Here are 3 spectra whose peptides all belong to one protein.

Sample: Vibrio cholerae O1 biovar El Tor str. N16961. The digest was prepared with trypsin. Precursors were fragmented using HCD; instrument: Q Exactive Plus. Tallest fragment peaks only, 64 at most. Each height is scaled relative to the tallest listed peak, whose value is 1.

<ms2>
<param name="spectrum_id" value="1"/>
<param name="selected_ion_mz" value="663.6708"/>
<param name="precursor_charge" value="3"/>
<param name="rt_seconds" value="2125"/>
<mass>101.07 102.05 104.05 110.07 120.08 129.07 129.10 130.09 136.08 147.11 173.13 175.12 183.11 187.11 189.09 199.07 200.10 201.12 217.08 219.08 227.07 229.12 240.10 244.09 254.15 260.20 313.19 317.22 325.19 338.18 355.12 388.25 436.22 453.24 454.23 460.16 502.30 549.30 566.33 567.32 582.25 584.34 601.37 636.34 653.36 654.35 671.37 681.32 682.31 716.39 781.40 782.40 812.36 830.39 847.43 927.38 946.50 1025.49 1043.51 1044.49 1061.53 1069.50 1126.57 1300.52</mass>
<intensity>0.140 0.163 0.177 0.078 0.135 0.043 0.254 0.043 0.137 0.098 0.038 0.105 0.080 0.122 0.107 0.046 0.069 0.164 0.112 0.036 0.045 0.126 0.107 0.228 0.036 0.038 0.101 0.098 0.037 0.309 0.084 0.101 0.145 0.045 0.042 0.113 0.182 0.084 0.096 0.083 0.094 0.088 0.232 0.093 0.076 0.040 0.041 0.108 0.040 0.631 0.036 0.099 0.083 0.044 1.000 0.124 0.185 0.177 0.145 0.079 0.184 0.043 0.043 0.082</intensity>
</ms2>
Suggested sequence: QAIGTLSEQDVMDVNAGLK
Posterior probability: 99%
Fragment annotation:
m/z 847.43: y8
m/z 716.39: y7
m/z 129.10: y1-H2O
m/z 601.37: y6
m/z 244.09: int. QD
m/z 946.50: y9
m/z 1061.53: y10
m/z 502.30: y5
m/z 1025.49: b10-H2O
m/z 104.05: immonium M
m/z 201.12: int. LS
m/z 102.05: immonium E
m/z 1043.51: b10
m/z 101.07: a1
m/z 460.16: int. SEQD
m/z 217.08: int. SE
m/z 189.09: int. SE-CO
m/z 313.19: b3
m/z 388.25: y4
m/z 782.40: b8-H2O
m/z 317.22: y3
m/z 147.11: y1
m/z 566.33: b6-H2O
m/z 584.34: b6
m/z 567.32: b6-NH3
m/z 183.11: int. LS-H2O
m/z 1044.49: y10-NH3
m/z 653.36: b7-H2O
m/z 200.10: b2
m/z 199.07: int. SE-H2O
m/z 453.24: b5-H2O
m/z 830.39: y16-NH3++
m/z 130.09: y1-NH3
m/z 129.07: int. AG
m/z 454.23: b5-NH3
m/z 671.37: b7
m/z 654.35: b7-NH3
m/z 173.13: int. LS-CO
m/z 260.20: y2

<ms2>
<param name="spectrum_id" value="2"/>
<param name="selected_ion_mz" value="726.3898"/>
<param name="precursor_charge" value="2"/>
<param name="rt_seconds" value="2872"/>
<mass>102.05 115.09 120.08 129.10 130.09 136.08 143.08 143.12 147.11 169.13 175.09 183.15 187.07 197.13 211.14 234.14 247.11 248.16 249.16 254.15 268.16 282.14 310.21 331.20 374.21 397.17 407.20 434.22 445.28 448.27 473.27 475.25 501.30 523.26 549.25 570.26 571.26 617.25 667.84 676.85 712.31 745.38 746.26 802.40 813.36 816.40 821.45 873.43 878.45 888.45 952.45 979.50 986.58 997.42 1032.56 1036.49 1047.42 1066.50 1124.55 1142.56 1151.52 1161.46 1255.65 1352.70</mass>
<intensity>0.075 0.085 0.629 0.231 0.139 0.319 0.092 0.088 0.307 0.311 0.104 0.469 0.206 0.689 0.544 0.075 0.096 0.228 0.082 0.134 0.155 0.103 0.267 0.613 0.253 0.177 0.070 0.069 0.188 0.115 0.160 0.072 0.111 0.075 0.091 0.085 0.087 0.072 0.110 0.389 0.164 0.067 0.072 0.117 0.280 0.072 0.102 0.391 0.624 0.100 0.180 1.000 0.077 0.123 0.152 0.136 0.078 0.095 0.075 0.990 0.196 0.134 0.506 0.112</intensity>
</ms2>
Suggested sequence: VPLYTGGNTTSLTK
Posterior probability: 99%
Fragment annotation:
m/z 979.50: y10
m/z 1142.56: y11
m/z 197.13: b2
m/z 878.45: y9
m/z 211.14: int. PL
m/z 1255.65: y12
m/z 183.15: int. PL-CO
m/z 676.85: y13++
m/z 136.08: immonium Y
m/z 169.13: a2
m/z 147.11: y1
m/z 310.21: b3
m/z 374.21: int. PLY
m/z 129.10: y1-H2O
m/z 248.16: y2
m/z 445.28: a4
m/z 473.27: b4
m/z 130.09: y1-NH3
m/z 448.27: y4
m/z 1352.70: y13
m/z 667.84: y13-H2O++
m/z 1124.55: y11-H2O
m/z 475.25: int. PLYT

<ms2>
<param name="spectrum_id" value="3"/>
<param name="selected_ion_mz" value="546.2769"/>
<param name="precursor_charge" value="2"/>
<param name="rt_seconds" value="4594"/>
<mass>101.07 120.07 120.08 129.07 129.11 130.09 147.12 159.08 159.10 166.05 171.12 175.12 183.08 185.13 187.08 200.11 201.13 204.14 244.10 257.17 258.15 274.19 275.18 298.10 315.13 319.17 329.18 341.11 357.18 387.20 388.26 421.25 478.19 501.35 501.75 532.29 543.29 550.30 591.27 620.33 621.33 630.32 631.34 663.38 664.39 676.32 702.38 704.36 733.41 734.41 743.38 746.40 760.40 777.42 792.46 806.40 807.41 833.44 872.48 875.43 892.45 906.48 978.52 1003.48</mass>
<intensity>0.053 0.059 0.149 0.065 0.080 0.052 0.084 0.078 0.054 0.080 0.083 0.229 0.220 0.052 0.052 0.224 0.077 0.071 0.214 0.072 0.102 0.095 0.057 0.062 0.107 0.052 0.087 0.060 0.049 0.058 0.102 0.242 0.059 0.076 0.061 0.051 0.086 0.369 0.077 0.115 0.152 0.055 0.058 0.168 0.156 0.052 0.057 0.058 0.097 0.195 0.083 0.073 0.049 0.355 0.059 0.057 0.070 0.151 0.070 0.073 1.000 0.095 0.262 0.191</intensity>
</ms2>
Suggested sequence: AQDNLEFVR
Posterior probability: 99%
Fragment annotation:
m/z 892.45: y7
m/z 550.30: y4
m/z 777.42: y6
m/z 421.25: y3
m/z 1003.48: y8-NH3
m/z 663.38: y5
m/z 315.13: b3
m/z 875.43: y7-NH3
m/z 298.10: b3-NH3
m/z 501.75: y8-H2O++
m/z 532.29: y4-H2O
m/z 760.40: y6-NH3
m/z 357.18: int. NLE

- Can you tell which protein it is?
  Outer membrane protein TolC (tolC, Q9K2Y1).

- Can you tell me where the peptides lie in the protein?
  AQDNLEFVR (139-147), VPLYTGGNTTSLTK (304-317), QAIGTLSEQDVMDVNAGLK (416-434).

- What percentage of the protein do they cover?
  Residue count: 42 covered of 438 total (10%).